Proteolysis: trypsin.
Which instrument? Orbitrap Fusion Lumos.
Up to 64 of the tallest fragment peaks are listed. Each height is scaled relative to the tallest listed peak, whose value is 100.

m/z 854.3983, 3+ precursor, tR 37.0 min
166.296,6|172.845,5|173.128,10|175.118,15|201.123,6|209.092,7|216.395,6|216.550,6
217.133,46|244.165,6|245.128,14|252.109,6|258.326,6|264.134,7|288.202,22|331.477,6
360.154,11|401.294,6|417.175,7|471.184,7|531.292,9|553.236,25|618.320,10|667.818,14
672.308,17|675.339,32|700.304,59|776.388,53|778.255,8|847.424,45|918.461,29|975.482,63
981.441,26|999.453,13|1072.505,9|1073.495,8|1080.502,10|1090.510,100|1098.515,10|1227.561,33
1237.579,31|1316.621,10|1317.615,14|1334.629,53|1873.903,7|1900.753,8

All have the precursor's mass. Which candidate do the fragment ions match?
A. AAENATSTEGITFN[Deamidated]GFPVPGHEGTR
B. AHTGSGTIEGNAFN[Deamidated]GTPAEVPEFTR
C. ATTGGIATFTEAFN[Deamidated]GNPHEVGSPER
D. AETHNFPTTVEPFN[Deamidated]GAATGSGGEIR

D (AETHNFPTTVEPFN[Deamidated]GAATGSGGEIR). The matched b and y ions number 1 for A, 2 for B, 1 for C and 18 for D.

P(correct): 99%
Peak labels: 175.12 = y(1), 288.20 = y(2), 531.29 = y(5), 618.32 = y(6), 675.34 = y(7), 776.39 = y(8), 847.42 = y(9), 918.46 = y(10), 975.48 = y(11), 1090.51 = y(12), 1237.58 = y(13), 1334.63 = y(14), 667.82 = y(14) 2+, 553.24 = b(5), 700.30 = b(6), 999.45 = b(9), 1098.52 = b(10), 1227.56 = b(11), 1072.51 = y(12)-H2O, 1316.62 = y(14)-H2O, 1317.62 = y(14)-NH3, 981.44 = b(9)-H2O, 1080.50 = b(10)-H2O, 672.31 = a(6), 173.13 = TV-CO internal, 201.12 = TV internal, 217.13 = FP-CO internal, 245.13 = FP internal, 252.11 = HN internal, 360.15 = PFN[Deamidated] internal, 417.18 = PFN[Deamidated]G internal